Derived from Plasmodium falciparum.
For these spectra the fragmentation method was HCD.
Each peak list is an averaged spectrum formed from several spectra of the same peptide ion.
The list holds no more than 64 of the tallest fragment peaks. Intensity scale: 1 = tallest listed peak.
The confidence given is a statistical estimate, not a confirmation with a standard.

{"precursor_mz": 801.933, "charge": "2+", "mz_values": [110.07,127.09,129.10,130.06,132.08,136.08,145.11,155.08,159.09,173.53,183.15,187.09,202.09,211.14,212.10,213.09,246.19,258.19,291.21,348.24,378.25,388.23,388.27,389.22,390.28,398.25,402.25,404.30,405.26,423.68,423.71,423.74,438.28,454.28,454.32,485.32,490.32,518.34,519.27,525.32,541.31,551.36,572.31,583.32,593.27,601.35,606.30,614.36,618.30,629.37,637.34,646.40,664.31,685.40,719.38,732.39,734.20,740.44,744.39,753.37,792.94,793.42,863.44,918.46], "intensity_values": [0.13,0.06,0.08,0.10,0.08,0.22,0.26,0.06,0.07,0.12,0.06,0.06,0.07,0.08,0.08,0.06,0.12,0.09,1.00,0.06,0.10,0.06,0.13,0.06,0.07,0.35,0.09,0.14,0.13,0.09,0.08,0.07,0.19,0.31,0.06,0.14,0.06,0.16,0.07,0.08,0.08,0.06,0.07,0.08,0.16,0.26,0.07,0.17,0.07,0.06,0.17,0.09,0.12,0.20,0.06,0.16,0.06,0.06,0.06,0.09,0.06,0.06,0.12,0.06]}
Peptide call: [iTRAQ4plex]-VLQEAWMFYK[iTRAQ4plex] (confident)
Mods: an iTRAQ 4-plex tag on the N-terminus and an iTRAQ 4-plex tag on K10
Peaks accounted for: y1 (291.21), y2 (454.28), y3 (601.35), intact tag (145.11), imm. Y (136.08), b5 (685.40), b4 (614.36), y4 (732.39), b3 (485.32), imm. W (159.09), y5 (918.46), parent-H2O^2 (792.94), parent-NH3^2 (793.42)